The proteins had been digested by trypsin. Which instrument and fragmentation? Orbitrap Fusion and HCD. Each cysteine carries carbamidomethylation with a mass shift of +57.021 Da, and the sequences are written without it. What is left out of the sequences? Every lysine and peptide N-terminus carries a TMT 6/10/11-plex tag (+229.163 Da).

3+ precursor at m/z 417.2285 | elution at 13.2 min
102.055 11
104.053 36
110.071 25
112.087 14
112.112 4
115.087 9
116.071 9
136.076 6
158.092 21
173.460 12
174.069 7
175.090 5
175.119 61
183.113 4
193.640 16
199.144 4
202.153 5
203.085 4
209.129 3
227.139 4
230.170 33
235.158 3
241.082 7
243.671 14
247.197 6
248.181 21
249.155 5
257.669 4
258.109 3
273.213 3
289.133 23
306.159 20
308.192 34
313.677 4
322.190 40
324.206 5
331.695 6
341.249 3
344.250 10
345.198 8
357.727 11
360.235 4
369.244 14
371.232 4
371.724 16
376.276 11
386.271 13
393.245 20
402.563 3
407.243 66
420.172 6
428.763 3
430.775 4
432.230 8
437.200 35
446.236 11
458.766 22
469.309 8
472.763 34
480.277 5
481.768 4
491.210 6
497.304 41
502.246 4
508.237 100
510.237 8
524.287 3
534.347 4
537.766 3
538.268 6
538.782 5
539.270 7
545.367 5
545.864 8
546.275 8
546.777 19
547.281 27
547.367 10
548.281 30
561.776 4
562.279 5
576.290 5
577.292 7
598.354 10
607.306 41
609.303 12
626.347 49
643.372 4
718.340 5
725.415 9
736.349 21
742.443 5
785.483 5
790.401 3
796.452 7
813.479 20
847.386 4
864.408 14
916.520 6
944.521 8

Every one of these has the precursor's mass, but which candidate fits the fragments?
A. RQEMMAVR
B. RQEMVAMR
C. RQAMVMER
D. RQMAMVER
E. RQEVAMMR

Candidate E.

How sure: 0.99
Fragment assignments: y1 175.119, y2 306.159, y3 437.200, y4 508.237, y5 607.306, y6 736.349, y7 864.408, b1 386.271, b1++ 193.640, b2++ 257.669, b3 643.372, b3++ 322.190, b4 742.443, b4++ 371.724, b5 813.479, b5++ 407.243, b6 944.521, b6++ 472.763, y1-NH3 158.092, y2-NH3 289.133, y3-NH3 420.172, y4-NH3 491.210, y6-H2O 718.340, y7-NH3 847.386, b2-NH3 497.304, b2-NH3++ 249.155, b3-NH3 626.347, b3-NH3++ 313.677, b4-NH3 725.415, b5-NH3 796.452, a5 785.483, a6 916.520, internal AM-CO 175.090, internal AM 203.085, internal QE 258.109, Imm-E 102.055, Imm-M 104.053, Imm-R-NH3 112.087, whole tag 230.170